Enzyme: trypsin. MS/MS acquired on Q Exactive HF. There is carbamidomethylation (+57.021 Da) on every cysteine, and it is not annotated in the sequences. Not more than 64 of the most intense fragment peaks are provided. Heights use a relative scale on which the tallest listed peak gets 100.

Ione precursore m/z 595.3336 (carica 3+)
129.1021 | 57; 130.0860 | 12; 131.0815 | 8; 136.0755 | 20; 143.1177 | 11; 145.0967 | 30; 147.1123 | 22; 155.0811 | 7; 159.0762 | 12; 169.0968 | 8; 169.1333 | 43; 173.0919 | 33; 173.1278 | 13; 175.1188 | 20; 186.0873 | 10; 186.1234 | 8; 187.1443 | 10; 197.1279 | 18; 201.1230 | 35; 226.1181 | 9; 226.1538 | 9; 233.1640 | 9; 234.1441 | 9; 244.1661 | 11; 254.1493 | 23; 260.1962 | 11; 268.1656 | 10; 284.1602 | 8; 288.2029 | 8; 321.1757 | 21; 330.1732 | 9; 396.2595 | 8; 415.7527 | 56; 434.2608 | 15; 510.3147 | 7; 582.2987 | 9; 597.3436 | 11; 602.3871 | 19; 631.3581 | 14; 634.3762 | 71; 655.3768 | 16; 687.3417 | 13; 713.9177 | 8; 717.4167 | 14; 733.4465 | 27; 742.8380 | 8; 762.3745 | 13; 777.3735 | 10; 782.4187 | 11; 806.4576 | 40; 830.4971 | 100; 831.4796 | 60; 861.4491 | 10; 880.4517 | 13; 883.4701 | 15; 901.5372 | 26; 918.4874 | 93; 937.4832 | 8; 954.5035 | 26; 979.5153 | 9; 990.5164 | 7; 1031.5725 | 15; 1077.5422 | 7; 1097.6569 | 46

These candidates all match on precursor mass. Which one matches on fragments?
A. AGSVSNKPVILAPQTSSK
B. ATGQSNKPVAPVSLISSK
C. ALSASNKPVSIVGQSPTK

ATGQSNKPVAPVSLISSK (B). In terms of matched b and y ions, the counts are 3 for A, 16 for B and 1 for C.

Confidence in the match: 99%
Peaks accounted for:
ion	m/z
y1	147.1123
y2	234.1441
y3	321.1757
y4	434.2608
y6	634.3762
y7	733.4465
y8	830.4971
y8++	415.7527
y9	901.5372
y11	1097.6569
y14++	713.9177
y16++	806.4576
b2	173.0919
b7	687.3417
b9	883.4701
b10	954.5035
y1-H2O	129.1021
y1-NH3	130.0860
b2-H2O	155.0811
a2	145.0967
AP internal	169.0968
PV-CO internal	169.1333
SL-CO internal	173.1278
GQ internal	186.0873
PV internal	197.1279
SL internal	201.1230
KP internal	226.1538
PVA internal	268.1656
PVS internal	284.1602
KPVA internal	396.2595
Further peaks fit a co-eluting peptide: GTISNDGATILK [z=2] - b2 159.0762, y2 260.1962, y6 602.3871, y7 717.4167, y9 918.4874, y10 1031.5725